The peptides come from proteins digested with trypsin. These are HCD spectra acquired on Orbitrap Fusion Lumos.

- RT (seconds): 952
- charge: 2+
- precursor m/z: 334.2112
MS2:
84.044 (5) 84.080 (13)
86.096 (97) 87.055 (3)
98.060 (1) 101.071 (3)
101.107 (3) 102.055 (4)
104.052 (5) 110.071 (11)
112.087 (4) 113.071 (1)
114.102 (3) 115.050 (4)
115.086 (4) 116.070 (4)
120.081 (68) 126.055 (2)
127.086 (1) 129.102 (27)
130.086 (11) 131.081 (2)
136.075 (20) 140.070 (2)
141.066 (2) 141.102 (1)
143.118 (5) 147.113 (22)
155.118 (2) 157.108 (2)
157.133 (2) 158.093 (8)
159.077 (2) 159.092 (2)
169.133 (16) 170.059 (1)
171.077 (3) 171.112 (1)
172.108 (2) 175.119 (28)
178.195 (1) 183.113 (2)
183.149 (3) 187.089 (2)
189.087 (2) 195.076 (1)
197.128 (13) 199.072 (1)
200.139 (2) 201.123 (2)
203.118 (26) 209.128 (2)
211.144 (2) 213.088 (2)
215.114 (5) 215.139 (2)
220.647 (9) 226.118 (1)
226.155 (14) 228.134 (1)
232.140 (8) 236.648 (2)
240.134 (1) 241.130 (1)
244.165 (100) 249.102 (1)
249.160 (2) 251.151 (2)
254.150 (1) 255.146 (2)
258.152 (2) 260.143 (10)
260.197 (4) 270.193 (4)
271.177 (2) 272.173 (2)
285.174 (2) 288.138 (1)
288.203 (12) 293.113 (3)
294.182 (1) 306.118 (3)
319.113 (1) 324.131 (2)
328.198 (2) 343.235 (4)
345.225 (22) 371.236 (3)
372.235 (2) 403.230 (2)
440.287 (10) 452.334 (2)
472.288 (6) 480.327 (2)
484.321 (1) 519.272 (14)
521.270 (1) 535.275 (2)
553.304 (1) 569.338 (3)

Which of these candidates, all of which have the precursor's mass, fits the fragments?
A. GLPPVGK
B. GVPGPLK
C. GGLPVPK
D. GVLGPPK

The answer is C. How many b and y ions does each candidate match? 3 for A, 3 for B, 7 for C and 2 for D.

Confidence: very likely, 90%
What each peak is: y(2) at 244.165; immonium L/I at 86.096; y(1)-H2O at 129.102; y(1) at 147.113; y(2)-H2O at 226.155; immonium K-NH3 at 84.080; y(1)-NH3 at 130.086; y(4) at 440.287; y(4)++ at 220.647; b(2) at 115.050; y(3) at 343.235; a(2) at 87.055; immonium K at 101.107; a(3) at 200.139; b(3) at 228.134; internal-PVP at 294.182